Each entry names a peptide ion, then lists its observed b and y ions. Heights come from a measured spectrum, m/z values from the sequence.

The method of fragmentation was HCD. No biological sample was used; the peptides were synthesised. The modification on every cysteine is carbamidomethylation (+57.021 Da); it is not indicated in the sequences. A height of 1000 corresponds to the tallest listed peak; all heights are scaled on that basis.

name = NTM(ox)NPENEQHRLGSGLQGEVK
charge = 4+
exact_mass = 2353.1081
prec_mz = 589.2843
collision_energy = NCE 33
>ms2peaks
147.113;424 y1,
216.098;192 b2,
246.181;448 y2,
280.656;25 y5++,
363.133;84 b3,
432.245;224 y4,
477.176;71 b4,
551.289;196 y15+++,
560.304;215 y5,
572.328;95 y11++,
626.654;1000 y17+++,
640.857;320 y12++,
664.668;221 y18+++,
704.886;218 y13++,
713.680;133 y19+++,
736.675;107 b20+++,
769.408;186 y14++,
826.429;508 y15++,
874.463;84 y9,
890.950;108 y16++,
939.477;451 y17++,
996.498;51 y18++

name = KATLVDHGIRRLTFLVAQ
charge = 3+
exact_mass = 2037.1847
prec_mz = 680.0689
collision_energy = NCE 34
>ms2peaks
147.076;578 y1,
200.139;89 b2,
218.114;184 y2,
301.187;19 b3,
317.182;10 y3,
624.370;20 b11++,
628.366;81 b6,
637.391;25 y11++,
705.920;1000 y12++,
763.434;60 y13++,
791.466;22 y7,
804.970;28 b14++,
812.968;130 y14++,
861.512;91 b15++,
869.510;149 y15++,
911.047;115 b16++,
920.034;488 y16++,
946.565;129 b17++,
955.552;511 y17++

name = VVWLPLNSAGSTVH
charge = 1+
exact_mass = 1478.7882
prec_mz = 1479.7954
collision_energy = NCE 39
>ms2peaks
156.077;1000 y1,
199.144;313 b2,
255.145;286 y2,
385.223;444 b3,
443.225;103 y4,
498.307;125 b4,
500.246;99 y5,
571.283;95 y6

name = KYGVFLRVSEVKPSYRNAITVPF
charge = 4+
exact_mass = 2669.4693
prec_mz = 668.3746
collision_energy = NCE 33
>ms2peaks
166.086;20 y1,
263.139;1000 y2,
292.166;26 b2,
349.187;4 b3,
362.207;14 y3,
432.758;3 b7++,
448.255;10 b4,
576.339;4 y5,
590.330;28 b10++,
595.324;2 b5,
639.864;35 b11++,
675.374;8 b17+++,
699.053;36 b18+++,
703.911;95 b12++,
736.748;48 b19+++,
752.438;6 b13++,
770.430;142 b20+++,
803.453;42 b21+++,
917.520;3 y8,
982.042;3 y17++,
1048.076;11 b18++,
1050.609;11 b9,
1104.618;19 b19++,
1155.142;41 b20++,
1179.652;14 b10,
1278.720;16 b11,
1406.815;5 b12

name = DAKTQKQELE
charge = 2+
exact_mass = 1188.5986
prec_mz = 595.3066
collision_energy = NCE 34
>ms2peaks
148.060;1000 y1,
187.071;133 b2,
261.145;51 y2,
315.166;13 b3,
400.717;14 b7++,
465.238;28 b8++,
502.275;76 y8++,
521.780;239 b9++,
537.793;245 y9++,
672.367;22 b6,
800.426;22 b7,
875.447;121 y7,
929.469;22 b8,
1003.542;56 y8,
1042.553;98 b9

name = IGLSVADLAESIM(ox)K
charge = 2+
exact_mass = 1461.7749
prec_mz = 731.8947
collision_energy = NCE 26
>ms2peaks
147.113;76 y1,
171.113;139 b2,
284.197;214 b3,
294.148;150 y2,
371.229;202 b4,
407.232;60 y3,
470.297;168 b5,
494.264;284 y4,
497.250;12 y9++,
541.334;72 b6,
546.784;22 y10++,
590.300;40 y11++,
623.307;232 y5,
646.842;146 y12++,
656.361;120 b7,
675.353;49 y13++,
694.344;390 y6,
769.445;57 b8,
807.428;191 y7,
840.483;39 b9,
922.455;460 y8,
969.525;45 b10,
993.492;1000 y9,
1056.557;15 b11,
1092.561;262 y10,
1169.641;5 b12,
1179.593;375 y11,
1292.677;26 y12,
1316.677;12 b13,
1349.698;73 y13

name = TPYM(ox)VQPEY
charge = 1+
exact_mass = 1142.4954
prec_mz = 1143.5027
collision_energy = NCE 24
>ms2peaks
408.177;51 y3,
509.206;90 b4,
536.235;73 y4,
608.275;172 b5,
736.333;1000 b6,
782.339;20 y6,
833.386;23 b7,
945.402;40 y7,
962.429;124 b8,
1042.455;11 y8